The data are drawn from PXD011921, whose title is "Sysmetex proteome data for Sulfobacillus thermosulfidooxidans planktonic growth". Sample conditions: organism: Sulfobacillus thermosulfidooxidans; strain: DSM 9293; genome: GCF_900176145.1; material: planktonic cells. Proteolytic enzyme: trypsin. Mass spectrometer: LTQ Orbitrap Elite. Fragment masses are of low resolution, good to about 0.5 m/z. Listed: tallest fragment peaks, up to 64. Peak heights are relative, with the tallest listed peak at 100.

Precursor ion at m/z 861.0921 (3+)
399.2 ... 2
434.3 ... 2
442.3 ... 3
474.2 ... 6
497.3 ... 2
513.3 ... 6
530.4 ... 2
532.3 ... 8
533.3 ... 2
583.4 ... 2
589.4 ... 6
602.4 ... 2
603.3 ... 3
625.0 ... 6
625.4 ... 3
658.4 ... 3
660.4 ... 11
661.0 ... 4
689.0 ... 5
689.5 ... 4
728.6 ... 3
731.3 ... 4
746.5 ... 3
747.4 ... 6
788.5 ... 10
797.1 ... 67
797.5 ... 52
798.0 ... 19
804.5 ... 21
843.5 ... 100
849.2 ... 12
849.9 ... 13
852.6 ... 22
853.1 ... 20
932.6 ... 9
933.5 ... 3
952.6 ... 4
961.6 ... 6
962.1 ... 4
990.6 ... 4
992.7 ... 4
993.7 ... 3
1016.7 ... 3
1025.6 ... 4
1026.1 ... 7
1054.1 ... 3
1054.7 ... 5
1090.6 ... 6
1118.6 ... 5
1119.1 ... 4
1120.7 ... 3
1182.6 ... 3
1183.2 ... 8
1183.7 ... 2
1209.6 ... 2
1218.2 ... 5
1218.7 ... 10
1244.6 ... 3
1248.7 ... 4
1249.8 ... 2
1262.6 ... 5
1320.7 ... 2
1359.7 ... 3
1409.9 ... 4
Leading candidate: AAVSTLLQHAGAGAAGDGTGAGSGAGEQAK
Assignment confidence: very high
Modified residues: none; Molecular formula: C105H173N35O41; Theoretical neutral mass: 2580.2528 Da; Precursor error: +0.6 ppm; Intensity explained: 25%; Measured neutral mass: 2580.254 Da
Assigned peaks:
804.5: y9
660.4: y7
932.6: y11
532.3: y5
589.4: b13^2
1090.6: y13
961.6: b23^2
625.0: b14^2
747.4: y8
1262.6: y15
1218.2: b29^2
689.0: b16^2
1025.6: b25^2
731.3: y18^2
1248.7: b14
992.7: b10
1182.6: b28^2
1120.7: b12
933.5: y11+i
1244.6: y15-H2O
746.5: b17^2
1054.1: b26^2
603.3: y6
993.7: b10+i
533.3: y5+i
1249.8: b14+i